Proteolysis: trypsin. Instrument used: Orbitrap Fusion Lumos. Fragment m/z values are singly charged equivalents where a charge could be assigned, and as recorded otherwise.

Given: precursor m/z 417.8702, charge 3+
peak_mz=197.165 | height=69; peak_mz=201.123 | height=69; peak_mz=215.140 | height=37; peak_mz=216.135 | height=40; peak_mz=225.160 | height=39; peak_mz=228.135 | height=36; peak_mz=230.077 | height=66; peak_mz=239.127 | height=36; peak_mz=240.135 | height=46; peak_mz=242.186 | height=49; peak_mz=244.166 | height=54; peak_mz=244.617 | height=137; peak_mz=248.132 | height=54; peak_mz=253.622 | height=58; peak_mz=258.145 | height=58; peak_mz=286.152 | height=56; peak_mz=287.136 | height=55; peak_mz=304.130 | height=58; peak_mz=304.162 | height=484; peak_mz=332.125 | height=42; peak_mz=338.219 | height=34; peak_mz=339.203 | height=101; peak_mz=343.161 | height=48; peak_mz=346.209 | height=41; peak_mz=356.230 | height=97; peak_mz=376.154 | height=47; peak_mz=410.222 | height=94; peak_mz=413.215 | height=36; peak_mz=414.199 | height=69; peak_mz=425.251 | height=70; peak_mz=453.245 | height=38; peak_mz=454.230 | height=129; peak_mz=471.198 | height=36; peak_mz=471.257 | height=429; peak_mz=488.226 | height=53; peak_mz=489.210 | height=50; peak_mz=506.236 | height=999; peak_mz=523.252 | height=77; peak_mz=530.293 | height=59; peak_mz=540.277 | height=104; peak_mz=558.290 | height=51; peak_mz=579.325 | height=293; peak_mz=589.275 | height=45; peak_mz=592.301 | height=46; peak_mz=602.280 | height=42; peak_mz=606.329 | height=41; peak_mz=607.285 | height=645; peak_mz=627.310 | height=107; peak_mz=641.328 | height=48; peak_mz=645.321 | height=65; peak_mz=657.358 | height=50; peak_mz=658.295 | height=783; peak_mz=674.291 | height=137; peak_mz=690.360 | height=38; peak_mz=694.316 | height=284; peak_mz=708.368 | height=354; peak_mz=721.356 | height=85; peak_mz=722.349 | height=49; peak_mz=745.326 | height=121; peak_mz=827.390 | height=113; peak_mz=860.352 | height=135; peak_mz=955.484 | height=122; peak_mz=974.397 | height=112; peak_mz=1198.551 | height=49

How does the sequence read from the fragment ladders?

The precursor sits at m/z 417.8702 with charge 3+, so the neutral mass is 1250.589 Da.

y ladder (C-terminus first), start = water + proton (19.018):
y2 304.162: +285.144 = a gap, perhaps E + R, or V + W
y 506.236: +202.074 = a gap, perhaps A + M, or C + V, or D + S
y 607.285: +101.049 = T
y 694.316: +87.031 = S
Gap between the last y ion and the whole peptide (MH+): 557.28 = a stretch of undetermined residues

Beginning at a proton (1.007), read the b ions from the N-terminus:
b2 242.186: +241.179 = a gap, perhaps K + L/I
b3 356.230: +114.044 = N
b4 471.257: +115.027 = D
b5 558.290: +87.033 = S
b6 645.321: +87.031 = S

That gives [gap 241.179]NDSST[gap 202.074][gap 285.144]; these steps do not settle the rest.

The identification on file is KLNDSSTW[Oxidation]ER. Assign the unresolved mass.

The gap of 241.179 is KL, calculated 241.179.
The gap of 202.074 is W[Oxidation], calculated 202.074.
The gap of 285.144 is ER, calculated 285.144.
Its calculated mass is 1250.589 Da, and the precursor gives 1250.589.

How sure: 90%
Ion assignments:
b2-NH3	225.160
int. LN	228.135
int. ND	230.077
b2	242.186
y3-H2O++	244.617
y3++	253.622
y2-H2O	286.152
y2-NH3	287.136
int. TW[Oxidation]	304.130
y2	304.162
int. W[Oxidation]E	332.125
b3-H2O	338.219
b3-NH3	339.203
int. LND	343.161
b3	356.230
b4-H2O	453.245
b4-NH3	454.230
b4	471.257
y3-H2O	488.226
y3-NH3	489.210
y3	506.236
a5	530.293
b5-H2O	540.277
b5	558.290
y4-H2O	589.275
y4	607.285
b6-H2O	627.310
b6	645.321
y5	694.316